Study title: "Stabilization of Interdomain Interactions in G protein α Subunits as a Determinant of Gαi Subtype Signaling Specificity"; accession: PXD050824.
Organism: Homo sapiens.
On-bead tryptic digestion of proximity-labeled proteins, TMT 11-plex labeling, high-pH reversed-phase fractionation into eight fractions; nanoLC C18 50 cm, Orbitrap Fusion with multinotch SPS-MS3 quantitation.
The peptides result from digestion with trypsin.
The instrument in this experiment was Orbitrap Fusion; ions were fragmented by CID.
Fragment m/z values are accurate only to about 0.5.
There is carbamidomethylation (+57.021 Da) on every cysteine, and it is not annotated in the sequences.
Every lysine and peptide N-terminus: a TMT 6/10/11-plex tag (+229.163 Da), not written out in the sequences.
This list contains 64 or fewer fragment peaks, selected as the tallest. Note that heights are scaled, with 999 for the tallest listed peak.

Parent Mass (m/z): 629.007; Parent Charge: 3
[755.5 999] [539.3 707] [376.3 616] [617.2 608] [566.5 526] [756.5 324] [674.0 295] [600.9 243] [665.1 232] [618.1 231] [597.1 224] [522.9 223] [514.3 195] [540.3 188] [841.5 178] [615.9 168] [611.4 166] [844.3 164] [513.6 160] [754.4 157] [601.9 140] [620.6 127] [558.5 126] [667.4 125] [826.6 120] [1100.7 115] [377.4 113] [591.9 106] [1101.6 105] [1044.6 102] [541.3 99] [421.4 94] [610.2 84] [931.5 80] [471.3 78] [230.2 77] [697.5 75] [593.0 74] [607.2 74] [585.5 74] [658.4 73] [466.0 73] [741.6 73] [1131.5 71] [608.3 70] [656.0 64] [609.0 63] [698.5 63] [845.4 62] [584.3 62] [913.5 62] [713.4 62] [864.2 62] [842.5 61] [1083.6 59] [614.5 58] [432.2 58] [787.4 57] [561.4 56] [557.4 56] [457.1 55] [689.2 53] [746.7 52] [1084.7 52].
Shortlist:
  NNSIGESLSSQYK - 0.99
Molecular formula: C75[13C]8H135N19[15N]2O28 | Theoretical neutral mass: 1883.9995 Da | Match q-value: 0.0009 | Organism: Homo sapiens | Neutral mass: 1883.999 Da
Marked peaks:
[755.5 999](b12^2) [539.3 707](y2) [376.3 616](y1) [617.2 608](?) [566.5 526](b9^2) [756.5 324](?) [674.0 295](b11^2) [600.9 243](b10-H2O^2) [665.1 232](b11-H2O^2) [618.1 231](?) [597.1 224](?) [522.9 223](b8^2) [514.3 195](?) [540.3 188](y2 M+1) [841.5 178](y5) [615.9 168](?) [611.4 166](?) [844.3 164](?) [513.6 160](?) [754.4 157](y4) [601.9 140](?) [620.6 127](?) [558.5 126](?) [667.4 125](y3) [826.6 120](?) [1100.7 115](?) [377.4 113](y1 M+1) [591.9 106](?) [1101.6 105](?) [1044.6 102](b8) [541.3 99](?) [421.4 94](y5^2) [610.2 84](b10^2) [931.5 80](b7) [471.3 78](?) [230.2 77](?) [697.5 75](b5-H2O) [593.0 74](?) [607.2 74](?) [585.5 74](?) [658.4 73](b4) [466.0 73](?) [741.6 73](?) [1131.5 71](b9) [608.3 70](?) [656.0 64](?) [609.0 63](?) [698.5 63](?) [845.4 62](?) [584.3 62](?) [913.5 62](b7-H2O) [713.4 62](?) [864.2 62](?) [842.5 61](y5 M+1) [1083.6 59](?) [614.5 58](y9^2) [432.2 58](?) [787.4 57](?) [561.4 56](?) [557.4 56](b9-H2O^2) [457.1 55](?) [689.2 53](?) [746.7 52](?) [1084.7 52](?).